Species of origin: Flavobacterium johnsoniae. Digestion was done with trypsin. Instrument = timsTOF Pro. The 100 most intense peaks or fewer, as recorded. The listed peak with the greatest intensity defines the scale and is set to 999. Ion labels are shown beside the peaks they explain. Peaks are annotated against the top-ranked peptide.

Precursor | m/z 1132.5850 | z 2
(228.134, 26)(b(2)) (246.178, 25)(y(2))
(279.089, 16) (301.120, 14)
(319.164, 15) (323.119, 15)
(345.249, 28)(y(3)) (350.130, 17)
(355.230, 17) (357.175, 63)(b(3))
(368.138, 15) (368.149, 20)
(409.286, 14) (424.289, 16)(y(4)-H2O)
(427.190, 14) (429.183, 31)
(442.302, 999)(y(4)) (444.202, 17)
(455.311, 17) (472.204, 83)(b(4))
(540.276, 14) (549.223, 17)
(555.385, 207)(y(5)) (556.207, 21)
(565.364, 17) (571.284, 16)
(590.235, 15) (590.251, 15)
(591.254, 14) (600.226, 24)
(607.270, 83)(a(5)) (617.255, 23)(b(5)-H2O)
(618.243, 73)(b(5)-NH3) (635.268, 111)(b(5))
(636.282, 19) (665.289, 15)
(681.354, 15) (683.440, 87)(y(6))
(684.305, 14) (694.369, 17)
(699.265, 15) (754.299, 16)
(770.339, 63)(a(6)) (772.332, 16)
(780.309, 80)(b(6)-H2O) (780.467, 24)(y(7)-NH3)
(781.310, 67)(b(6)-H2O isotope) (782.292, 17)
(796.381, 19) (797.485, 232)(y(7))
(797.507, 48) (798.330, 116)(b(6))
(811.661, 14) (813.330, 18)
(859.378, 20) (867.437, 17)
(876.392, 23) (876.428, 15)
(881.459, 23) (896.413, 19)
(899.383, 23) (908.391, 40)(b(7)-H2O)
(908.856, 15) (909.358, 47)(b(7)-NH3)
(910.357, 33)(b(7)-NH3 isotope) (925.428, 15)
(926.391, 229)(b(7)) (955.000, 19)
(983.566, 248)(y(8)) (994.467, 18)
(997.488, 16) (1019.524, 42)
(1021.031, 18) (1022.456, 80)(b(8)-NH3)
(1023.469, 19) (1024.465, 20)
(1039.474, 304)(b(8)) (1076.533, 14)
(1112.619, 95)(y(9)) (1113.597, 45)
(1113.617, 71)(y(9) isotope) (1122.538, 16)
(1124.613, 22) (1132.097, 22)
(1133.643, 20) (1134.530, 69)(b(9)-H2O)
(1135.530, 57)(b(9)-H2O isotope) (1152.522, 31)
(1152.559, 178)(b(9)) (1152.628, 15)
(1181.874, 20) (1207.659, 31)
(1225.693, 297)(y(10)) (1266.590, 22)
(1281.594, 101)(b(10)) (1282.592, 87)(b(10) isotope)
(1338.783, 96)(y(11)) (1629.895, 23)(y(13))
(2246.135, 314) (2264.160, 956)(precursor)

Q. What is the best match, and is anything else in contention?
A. NLEDYYQILEWNQLPVVK [99%]